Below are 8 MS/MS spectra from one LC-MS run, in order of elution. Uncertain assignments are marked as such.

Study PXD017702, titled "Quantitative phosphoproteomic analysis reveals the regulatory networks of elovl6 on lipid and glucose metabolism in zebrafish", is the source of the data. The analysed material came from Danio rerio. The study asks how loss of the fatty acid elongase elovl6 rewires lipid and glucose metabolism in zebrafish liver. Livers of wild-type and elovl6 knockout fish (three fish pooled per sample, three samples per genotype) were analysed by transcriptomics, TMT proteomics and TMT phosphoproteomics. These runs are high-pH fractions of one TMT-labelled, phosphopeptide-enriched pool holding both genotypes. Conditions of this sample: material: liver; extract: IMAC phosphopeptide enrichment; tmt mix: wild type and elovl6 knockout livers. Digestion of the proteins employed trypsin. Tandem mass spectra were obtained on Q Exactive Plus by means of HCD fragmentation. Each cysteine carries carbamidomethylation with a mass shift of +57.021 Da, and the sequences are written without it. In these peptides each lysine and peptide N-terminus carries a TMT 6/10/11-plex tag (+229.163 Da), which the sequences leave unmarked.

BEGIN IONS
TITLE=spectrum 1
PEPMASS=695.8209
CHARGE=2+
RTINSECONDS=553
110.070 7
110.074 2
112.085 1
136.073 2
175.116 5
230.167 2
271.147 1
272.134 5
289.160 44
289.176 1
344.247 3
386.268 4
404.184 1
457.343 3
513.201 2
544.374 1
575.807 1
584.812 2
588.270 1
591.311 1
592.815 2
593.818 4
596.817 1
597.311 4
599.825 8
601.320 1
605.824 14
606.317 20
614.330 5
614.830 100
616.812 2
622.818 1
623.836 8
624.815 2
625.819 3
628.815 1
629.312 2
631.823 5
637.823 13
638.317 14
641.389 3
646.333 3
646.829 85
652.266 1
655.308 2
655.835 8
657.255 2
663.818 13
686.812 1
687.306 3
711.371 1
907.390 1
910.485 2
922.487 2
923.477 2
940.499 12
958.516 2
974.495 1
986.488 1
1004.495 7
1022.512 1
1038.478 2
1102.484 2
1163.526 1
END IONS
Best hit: RVSS[+79.9663]M[+15.9949]TDNR, 0.50; alternatively RVS[+79.9663]SM[+15.9949]TDNR, 0.45
Fragment ions for the first candidate:
112.09	Imm-R-NH3
175.12	y1
230.17	intact tag
271.15	y2-H2O
272.13	y2-NH3
289.16	y2
386.27	b1
404.18	y3
457.34	a2
544.37	a3
588.27	y5-CH4SO
641.39	b4-H3PO4
646.83	precursor-H3PO4(2+)
652.27	y5
663.82	precursor-CH4SO(2+)
686.81	precursor-H2O(2+)
687.31	precursor-NH3(2+)
907.39	y8-H3PO4
1004.50	b7-H3PO4
1038.48	b7-CH4SO
1102.48	b7

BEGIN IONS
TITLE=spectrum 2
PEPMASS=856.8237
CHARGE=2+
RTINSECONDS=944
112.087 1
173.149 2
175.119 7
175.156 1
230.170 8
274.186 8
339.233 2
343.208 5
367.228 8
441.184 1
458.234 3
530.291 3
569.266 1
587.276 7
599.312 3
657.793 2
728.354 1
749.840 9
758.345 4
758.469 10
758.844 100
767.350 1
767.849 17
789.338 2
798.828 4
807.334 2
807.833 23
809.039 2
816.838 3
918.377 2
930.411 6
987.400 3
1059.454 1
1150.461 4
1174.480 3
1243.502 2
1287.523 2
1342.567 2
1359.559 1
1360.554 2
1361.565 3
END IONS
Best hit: HYS[+79.9663]ESDEDS[+79.9663]VR, 0.99
Elemental formula: C61[13C]4H100N17[15N]O32P2
Fragment ions:
112.09	Imm-R-NH3
175.12	y1
230.17	intact tag
274.19	y2
339.23	a1
343.21	y3-H3PO4
367.23	b1
441.18	y3
458.23	y4-H3PO4
530.29	b2
587.28	y5-H3PO4
599.31	b3-H3PO4
728.35	b4-H3PO4
789.34	y7-H3PO4
807.83	precursor-H3PO4(2+)
918.38	y8-H3PO4
930.41	b6-H3PO4
1059.45	b7-H3PO4
1174.48	b8-H3PO4

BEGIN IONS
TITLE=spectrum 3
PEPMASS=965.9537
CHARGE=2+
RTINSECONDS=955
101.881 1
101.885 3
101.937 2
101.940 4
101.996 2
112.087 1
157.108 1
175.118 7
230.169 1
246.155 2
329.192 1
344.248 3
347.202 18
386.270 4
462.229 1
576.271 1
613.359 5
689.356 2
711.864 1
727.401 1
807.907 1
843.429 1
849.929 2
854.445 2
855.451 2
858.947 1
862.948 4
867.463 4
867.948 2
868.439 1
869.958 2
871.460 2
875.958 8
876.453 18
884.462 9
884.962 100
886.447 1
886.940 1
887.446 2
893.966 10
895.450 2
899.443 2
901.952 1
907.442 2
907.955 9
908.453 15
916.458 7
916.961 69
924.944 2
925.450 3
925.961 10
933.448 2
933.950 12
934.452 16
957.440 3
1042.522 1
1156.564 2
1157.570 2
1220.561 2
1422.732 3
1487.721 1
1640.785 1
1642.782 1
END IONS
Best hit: RTGS[+79.9663]NAQAM[+15.9949]LNDTAR, 0.70; alternatively RT[+79.9663]GSNAQAM[+15.9949]LNDTAR, 0.25
Fragment ions for the first candidate:
112.09	Imm-R-NH3
157.11	y1-H2O
175.12	y1
230.17	intact tag
246.16	y2
329.19	y3-H2O
347.20	y3
386.27	b1
462.23	y4
576.27	y5
613.36	b4-H3PO4
689.36	y6
727.40	b5-H3PO4
843.43	y8-CH4SO
916.96	precursor-H3PO4(2+)
933.95	precursor-CH4SO(2+)
934.45	precursor-CH4SO(2+)+i
957.44	precursor-NH3(2+)
1042.52	y10-CH4SO
1156.56	y11-CH4SO
1157.57	y11-CH4SO+i
1220.56	y11

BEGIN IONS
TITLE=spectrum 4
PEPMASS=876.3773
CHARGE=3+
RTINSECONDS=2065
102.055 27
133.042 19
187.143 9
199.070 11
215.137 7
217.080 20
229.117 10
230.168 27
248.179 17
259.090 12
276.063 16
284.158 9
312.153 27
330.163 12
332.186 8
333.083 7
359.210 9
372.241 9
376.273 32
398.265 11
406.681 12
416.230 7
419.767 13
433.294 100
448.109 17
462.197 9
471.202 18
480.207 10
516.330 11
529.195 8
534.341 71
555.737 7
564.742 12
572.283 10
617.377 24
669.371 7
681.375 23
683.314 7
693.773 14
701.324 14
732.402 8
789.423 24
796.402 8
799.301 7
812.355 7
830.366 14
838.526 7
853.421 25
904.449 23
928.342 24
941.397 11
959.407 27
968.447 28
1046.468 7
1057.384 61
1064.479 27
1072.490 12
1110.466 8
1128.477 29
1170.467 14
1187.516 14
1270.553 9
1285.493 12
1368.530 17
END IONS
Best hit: EGS[+79.9663]SEEELDTLCDGDM[+15.9949]TGK, 0.55; alternatively EGSS[+79.9663]EEELDTLCDGDM[+15.9949]TGK, 0.45
Fragment ions for the first candidate:
102.06	Imm-E
133.04	Imm-C(cam)
187.14	int TL-CO
199.07	int SE-H2O
215.14	int TL
217.08	int SE
229.12	int LD
230.17	intact tag
259.09	int EE
276.06	int CD
312.15	int LDT-H2O
330.16	int LDT
332.19	y4-H2O(2+)
333.08	int CDG
359.21	b1
376.27	y1
416.23	b2
433.29	y2
448.11	int CDGD
516.33	y3-H2O
534.34	y3
555.74	y8-H2O(2+)
564.74	y8(2+)
572.28	b4-H3PO4
617.38	y4-CH4SO
681.38	y4
701.32	b5-H3PO4
732.40	y5-CH4SO
789.42	y6-CH4SO
796.40	y5
799.30	b5
830.37	b6-H3PO4
853.42	y6
904.45	y7-CH4SO
928.34	b6
959.41	b7-H3PO4
968.45	y7
1057.38	b7
1064.48	y8-CH4SO
1072.49	b8-H3PO4
1110.47	y8-H2O
1128.48	y8
1170.47	b8
1187.52	b9-H3PO4
1285.49	b9
1368.53	b10-H2O

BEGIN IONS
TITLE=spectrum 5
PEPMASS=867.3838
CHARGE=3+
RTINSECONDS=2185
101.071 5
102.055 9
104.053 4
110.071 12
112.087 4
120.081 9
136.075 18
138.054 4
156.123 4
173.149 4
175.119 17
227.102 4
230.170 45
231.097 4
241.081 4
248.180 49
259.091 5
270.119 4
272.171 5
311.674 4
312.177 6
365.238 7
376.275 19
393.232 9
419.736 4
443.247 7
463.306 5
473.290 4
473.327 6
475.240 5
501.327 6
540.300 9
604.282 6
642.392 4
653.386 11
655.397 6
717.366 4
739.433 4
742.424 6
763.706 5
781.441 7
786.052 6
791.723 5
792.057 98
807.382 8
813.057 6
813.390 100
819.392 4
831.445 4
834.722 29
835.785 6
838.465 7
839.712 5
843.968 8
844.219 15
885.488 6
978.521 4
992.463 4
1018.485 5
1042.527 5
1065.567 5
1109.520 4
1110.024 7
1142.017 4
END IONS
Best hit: YFIQGM[+15.9949]GYMASSCM[+15.9949]TRLS[+79.9663]R, 0.35; alternatively YFIQGM[+15.9949]GYMASS[+79.9663]CM[+15.9949]TRLSR, 0.20; alternatively YFIQGM[+15.9949]GYMAS[+79.9663]SCM[+15.9949]TRLSR, 0.15; alternatively YFIQGM[+15.9949]GYMASSCM[+15.9949]T[+79.9663]RLSR, 0.10
Fragment ions for the first candidate:
101.07	Imm-Q
104.05	Imm-M
112.09	Imm-R-NH3
120.08	Imm-F
136.08	Imm-Y
175.12	y1
230.17	intact tag
365.24	a1
393.23	b1
540.30	b2
653.39	b3
781.44	b4
834.72	precursor-H3PO4(3+)
838.47	b5
978.52	b7-CH4SO
1042.53	b7

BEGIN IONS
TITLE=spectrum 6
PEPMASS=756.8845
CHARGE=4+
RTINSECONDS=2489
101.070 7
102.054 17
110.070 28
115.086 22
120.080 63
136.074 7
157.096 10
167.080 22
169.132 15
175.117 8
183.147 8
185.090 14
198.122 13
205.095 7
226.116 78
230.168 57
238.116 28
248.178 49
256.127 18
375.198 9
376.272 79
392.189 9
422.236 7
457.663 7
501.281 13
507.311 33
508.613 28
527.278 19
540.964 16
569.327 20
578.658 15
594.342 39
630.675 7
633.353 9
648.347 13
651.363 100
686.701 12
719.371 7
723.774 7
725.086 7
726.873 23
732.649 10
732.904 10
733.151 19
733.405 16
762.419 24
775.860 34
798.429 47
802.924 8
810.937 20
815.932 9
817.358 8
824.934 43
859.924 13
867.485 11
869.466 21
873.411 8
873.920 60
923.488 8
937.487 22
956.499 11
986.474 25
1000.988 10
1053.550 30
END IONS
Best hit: TTS[+79.9663]FAESCKPVPQPSAFGSMK, 0.40; alternatively T[+79.9663]TSFAESCKPVPQPSAFGSMK, 0.35; alternatively TT[+79.9663]SFAESCKPVPQPSAFGSMK, 0.20
Fragment ions for the first candidate:
101.07	Imm-Q
102.05	Imm-E
120.08	Imm-F
157.10	int PS-CO
167.08	int PS-H2O
185.09	int PS
198.12	int PQ-CO
205.10	int FG
226.12	int PQ
230.17	intact tag
238.12	int PSA-H2O
256.13	int PSA
376.27	y1
422.24	int PVPQ
501.28	b3-H3PO4
507.31	y2
527.28	y8(2+)
594.34	y3
633.35	y4-H2O
648.35	b4-H3PO4
651.36	y4
726.87	b9-H3PO4(2+)
775.86	b9(2+)
798.43	y5
817.36	b5
824.93	b11-H3PO4(2+)
869.47	y6
873.92	b11(2+)
937.49	b13-H3PO4(2+)
956.50	y7
986.47	b13(2+)
1053.55	y8

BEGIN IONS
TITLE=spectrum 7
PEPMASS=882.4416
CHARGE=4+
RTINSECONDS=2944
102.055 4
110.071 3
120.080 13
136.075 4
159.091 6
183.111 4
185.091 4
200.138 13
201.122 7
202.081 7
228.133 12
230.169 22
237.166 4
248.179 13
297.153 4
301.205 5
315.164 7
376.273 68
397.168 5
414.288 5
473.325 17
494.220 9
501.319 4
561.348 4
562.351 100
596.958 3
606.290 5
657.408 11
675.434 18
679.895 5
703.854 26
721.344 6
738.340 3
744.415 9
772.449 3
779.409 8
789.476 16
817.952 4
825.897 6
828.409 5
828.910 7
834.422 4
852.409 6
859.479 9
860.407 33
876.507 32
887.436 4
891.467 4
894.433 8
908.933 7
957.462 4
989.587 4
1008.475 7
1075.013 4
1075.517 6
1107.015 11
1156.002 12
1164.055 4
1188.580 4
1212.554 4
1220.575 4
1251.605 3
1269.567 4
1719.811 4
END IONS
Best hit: ALSYDDNLERPM[+15.9949]S[+79.9663]PPPSDINISNLWK, 0.99
Elemental formula: C147[13C]8H243N36[15N]2O51PS
Fragment ions:
102.06	Imm-E
136.08	Imm-Y
159.09	Imm-W
183.11	int LS-H2O
185.09	int PS
200.14	int NL-CO
201.12	int LS
202.08	int SN
228.13	int NL
230.17	intact tag
297.15	int NIS-H2O
301.21	b1
315.16	int NIS
376.27	y1
397.17	int PPSD
414.29	b2
473.33	a3
494.22	int PPPSD
501.32	b3
562.35	y2
675.43	y3
703.85	b10(2+)
772.45	y4-NH3
779.41	b5
789.48	y4
825.90	b12(2+)
859.48	y5-NH3
860.41	b13-H3PO4(2+)
876.51	y5
894.43	b6
908.93	b14-H3PO4(2+)
957.46	b15-H3PO4(2+)
989.59	y6
1008.48	b7
1107.02	b18-H3PO4(2+)
1156.00	b18(2+)
1212.55	b19(2+)
1220.58	b20-H3PO4(2+)
1251.61	y19-NH3(2+)
1269.57	b20(2+)
1719.81	b13-H3PO4

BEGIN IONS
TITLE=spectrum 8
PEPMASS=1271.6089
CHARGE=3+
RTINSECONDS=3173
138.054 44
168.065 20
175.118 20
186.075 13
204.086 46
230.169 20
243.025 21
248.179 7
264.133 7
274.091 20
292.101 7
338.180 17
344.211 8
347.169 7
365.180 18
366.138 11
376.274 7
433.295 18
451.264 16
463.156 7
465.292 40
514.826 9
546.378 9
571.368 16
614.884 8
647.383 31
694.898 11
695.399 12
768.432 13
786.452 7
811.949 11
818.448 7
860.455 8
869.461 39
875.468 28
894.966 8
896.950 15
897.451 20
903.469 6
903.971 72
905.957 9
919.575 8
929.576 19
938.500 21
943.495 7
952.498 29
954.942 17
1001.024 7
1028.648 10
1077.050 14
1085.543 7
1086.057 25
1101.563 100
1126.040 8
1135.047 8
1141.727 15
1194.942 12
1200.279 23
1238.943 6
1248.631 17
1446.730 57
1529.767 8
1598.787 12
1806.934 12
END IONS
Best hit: NIKDVLSCFSDS[+79.9663]PPST[+79.9663]PTFPEGGNPVLYR, 0.90; alternatively NIKDVLSCFSDS[+79.9663]PPS[+79.9663]TPTFPEGGNPVLYR, 0.05
Elemental formula: C158[13C]8H258N38[15N]2O56P2S
Fragment ions for the first candidate:
175.12	y1
230.17	intact tag
338.18	y2
344.21	b1
451.26	y3
463.16	int PPST[+79.9663]
465.29	b4(2+)
514.83	b5(2+)
571.37	b6(2+)
614.88	b7(2+)
647.38	y5
694.90	b8(2+)
695.40	b8(2+)+i
768.43	b9(2+)
811.95	b10(2+)
818.45	y7
860.46	b11-H2O(2+)
869.46	b11(2+)
875.47	y8
903.97	b12-H3PO4(2+)
905.96	y17-H3PO4(2+)
929.58	b4
952.50	b13-H3PO4(2+)
954.94	y17(2+)
1001.02	b14-H3PO4(2+)
1028.65	b5
1101.56	y10
1135.05	b16-H3PO4(2+)
1141.73	b6
1238.94	precursor-H3PO4(3+)
1248.63	y11
1446.73	y13
1529.77	y14-H3PO4
1806.93	b12-H3PO4